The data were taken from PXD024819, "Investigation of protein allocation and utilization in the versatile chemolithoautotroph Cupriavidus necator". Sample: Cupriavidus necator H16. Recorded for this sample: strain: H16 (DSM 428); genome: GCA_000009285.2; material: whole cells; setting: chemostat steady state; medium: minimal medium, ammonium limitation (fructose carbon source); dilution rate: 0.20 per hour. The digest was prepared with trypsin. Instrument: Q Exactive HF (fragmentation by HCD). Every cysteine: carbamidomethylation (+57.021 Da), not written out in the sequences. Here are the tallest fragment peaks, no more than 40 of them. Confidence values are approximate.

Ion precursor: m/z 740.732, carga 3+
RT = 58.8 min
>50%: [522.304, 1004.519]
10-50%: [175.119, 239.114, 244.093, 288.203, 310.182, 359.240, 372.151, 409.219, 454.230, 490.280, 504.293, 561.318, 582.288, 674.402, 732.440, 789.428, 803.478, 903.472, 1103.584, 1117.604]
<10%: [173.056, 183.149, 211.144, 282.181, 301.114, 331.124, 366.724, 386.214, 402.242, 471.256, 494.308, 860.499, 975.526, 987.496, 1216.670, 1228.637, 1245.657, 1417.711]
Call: HTAVIPIAGDQITNDIAMALR
Chance of being right: 0.99
Molecular formula: C96H162N28O30S
Bond coverage: 18 of 20
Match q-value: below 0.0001
From protein: Cell division protein FtsA (ftsA, Q0K6M8)
Location: 227-247
Species: Cupriavidus necator
Order taken from the database: H1-T2, A3-V4
Ions assigned: 173.056 (int GD) | 175.119 (y1) | 183.149 (int IP-28) | 211.144 (int IP) | 239.114 (b2) | 244.093 (int DQ) | 282.181 (int PIA) | 288.203 (y2) | 301.114 (int GDQ) | 310.182 (b6^2) | 331.124 (int TND) | 359.240 (y3) | 366.724 (b7^2) | 372.151 (int AGDQ) | 386.214 (y7-18^2) | 402.242 (b8^2) | 409.219 (b4) | 454.230 (int PIAGD) | 490.280 (y4) | 494.308 (a5) | 504.293 (b5-18) | 522.304 (b5) | 561.318 (y5) | 582.288 (int PIAGDQ) | 674.402 (y6) | 732.440 (b7) | 789.428 (y7) | 803.478 (b8) | 860.499 (b9) | 903.472 (y8) | 975.526 (b10) | 987.496 (y9-17) | 1004.519 (y9) | 1103.584 (b11) | 1117.604 (y10) | 1216.670 (b12) | 1228.637 (y11-17) | 1245.657 (y11) | 1417.711 (y13)